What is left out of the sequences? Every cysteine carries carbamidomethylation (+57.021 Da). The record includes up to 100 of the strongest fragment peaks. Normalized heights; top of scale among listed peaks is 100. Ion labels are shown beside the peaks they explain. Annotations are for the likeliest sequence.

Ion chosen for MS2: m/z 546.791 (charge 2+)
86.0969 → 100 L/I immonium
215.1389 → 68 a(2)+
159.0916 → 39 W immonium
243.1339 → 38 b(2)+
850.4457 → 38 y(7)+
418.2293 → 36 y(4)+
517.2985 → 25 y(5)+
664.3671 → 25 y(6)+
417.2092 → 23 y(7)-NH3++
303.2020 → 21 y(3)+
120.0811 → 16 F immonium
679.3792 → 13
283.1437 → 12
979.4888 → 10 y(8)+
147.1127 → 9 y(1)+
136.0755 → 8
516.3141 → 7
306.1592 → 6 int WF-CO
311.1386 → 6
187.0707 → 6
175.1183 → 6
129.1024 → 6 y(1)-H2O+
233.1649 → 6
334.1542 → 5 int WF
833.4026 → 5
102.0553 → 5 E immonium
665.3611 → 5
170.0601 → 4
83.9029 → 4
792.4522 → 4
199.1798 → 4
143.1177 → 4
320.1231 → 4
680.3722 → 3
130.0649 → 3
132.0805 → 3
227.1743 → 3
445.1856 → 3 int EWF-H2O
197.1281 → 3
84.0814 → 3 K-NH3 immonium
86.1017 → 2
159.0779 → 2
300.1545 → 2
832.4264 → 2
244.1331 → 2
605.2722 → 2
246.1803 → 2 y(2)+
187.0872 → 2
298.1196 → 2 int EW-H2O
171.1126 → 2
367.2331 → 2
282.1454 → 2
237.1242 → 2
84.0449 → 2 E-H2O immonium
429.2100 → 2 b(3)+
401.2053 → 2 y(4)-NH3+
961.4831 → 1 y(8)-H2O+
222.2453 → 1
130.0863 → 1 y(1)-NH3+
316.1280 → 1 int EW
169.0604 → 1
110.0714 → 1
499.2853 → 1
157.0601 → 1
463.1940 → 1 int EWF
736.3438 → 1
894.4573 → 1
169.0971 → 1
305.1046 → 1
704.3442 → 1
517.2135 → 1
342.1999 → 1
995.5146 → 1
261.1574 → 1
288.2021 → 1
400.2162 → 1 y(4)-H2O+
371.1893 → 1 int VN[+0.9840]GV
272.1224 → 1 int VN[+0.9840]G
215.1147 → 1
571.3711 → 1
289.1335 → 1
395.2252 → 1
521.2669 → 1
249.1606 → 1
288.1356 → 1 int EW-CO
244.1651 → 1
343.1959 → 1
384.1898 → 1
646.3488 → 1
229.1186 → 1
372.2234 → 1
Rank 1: IEWFVN[+0.9840]GVK - very strong
Calculated mass: 1091.5651 Da
Explained intensity: 75%
Taxon: Psylliodes chrysocephalus
Observed mass: 1091.567 Da

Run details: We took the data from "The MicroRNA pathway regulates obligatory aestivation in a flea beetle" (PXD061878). The material is from Psylliodes chrysocephalus. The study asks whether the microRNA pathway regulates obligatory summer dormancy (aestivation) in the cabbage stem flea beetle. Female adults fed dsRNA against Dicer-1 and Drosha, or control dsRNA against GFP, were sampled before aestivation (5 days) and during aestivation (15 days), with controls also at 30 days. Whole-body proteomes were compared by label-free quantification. The sample: material: whole body, adult females (pool of 4). The protease used was trypsin. Data were collected with HCD fragmentation on Q Exactive.